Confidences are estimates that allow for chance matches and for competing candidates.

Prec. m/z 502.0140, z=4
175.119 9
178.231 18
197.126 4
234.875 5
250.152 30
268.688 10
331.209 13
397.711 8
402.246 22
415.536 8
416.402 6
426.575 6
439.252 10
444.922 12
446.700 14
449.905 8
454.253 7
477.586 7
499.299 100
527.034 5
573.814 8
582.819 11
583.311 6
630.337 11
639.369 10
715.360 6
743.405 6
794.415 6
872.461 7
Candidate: RKPS(ph)LDDLKELMPAVGR 99%
Modifications: phosphorylation on S4 | Molecular formula: C83H146N25O28PS | Bonds covered: 7 of 16 | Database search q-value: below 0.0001 | Protein: Probable E3 ubiquitin-protein ligase HERC4 (Herc4, Q6PAV2) | Location: 827-843
Identified fragments: 175.12 y1; 331.21 y3; 402.25 y4; 499.30 y5; 250.15 y5 2+; 630.34 y6; 872.46 y8; 446.70 b7 2+; 794.42 b7-H3PO4; 397.71 b7-H3PO4 2+; 454.25 b8-H3PO4 2+; 582.82 b10-H3PO4 2+; 639.37 b11-H3PO4 2+

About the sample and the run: The sample was prepared from Mus musculus. Sample conditions: strain: C57; material: sensorimotor cortex homogenate; treatment: alpha-synuclein preformed fibrils; time: 3 months post-injection; extract: phosphopeptide enrichment (PolyMAC). Digest: trypsin. These are HCD spectra acquired on Orbitrap Fusion Lumos.